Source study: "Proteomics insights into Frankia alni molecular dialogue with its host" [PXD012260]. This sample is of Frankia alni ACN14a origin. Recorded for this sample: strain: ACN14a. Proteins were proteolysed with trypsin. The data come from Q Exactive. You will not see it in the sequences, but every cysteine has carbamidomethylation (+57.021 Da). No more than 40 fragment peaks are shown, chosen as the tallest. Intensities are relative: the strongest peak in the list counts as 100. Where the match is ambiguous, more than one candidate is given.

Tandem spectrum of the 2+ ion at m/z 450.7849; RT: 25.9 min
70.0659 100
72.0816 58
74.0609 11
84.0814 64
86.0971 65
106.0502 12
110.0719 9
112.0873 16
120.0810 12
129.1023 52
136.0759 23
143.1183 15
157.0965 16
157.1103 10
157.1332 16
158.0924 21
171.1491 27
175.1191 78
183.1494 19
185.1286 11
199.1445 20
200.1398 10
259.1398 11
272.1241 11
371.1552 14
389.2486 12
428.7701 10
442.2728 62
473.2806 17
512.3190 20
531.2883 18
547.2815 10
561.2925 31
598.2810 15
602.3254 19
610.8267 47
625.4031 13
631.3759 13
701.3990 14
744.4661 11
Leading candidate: RILELTR
Probability: 0.99
Also possible: none found
Mods: none | Elemental formula: C39H73N13O11 | Monoisotopic mass: 899.5553 Da | Precursor mass error: -0.0 ppm | Explained intensity: 34% | Bonds covered: 5 of 6 | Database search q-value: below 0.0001 | Taxon: Frankia alni | Precursor neutral mass: 899.555 Da | Order taken from the database: L3-E4
Fragment matches:
175.12,y1
389.25,y3
631.38,y5
744.47,y6
512.32,b4
625.40,b5
157.11,y1-H2O
158.09,y1-NH3
259.14,y2-NH3
442.27,parent-NH3++
74.06,imm. T
86.10,imm. L/I
112.09,imm. R-NH3